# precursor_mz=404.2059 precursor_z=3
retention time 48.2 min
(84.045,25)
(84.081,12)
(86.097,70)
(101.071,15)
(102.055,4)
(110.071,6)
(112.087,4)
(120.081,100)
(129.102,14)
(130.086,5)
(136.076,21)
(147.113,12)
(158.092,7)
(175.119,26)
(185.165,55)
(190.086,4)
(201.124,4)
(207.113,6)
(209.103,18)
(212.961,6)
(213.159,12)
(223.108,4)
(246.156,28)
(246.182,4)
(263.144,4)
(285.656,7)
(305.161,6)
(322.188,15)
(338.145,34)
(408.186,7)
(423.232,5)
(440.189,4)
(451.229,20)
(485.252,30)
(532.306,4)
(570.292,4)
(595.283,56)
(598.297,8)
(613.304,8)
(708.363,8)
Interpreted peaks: 175.119 y1, 322.188 y2, 485.252 y3, 613.304 y4, 570.292 y8++, 209.103 b2, 338.145 b3, 451.229 b4, 598.297 b5, 158.092 y1-NH3, 305.161 y2-NH3, 423.232 a4, 84.045 imm. E-H2O, 86.097 imm. L/I, 101.071 imm. Q, 102.055 imm. E, 110.071 imm. H, 112.087 imm. R-NH3, 120.081 imm. F, 136.076 imm. Y
First choice: AHELFQYFR - very strong
Mods: none
Calculated mass: 1209.5931 Da
Mass error: +2.3 ppm
Share of listed intensity explained: 62%
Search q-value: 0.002
Precursor neutral mass: 1209.596 Da
Residues whose order the peaks leave open: none

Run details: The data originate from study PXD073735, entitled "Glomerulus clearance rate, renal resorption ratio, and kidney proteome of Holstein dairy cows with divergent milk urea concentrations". Sample origin: Bos taurus. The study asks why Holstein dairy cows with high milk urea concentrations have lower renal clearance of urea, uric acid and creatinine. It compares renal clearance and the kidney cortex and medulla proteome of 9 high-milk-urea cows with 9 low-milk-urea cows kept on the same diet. Enzymatic digestion was performed using trypsin. Mass spectrometer: Q Exactive HF.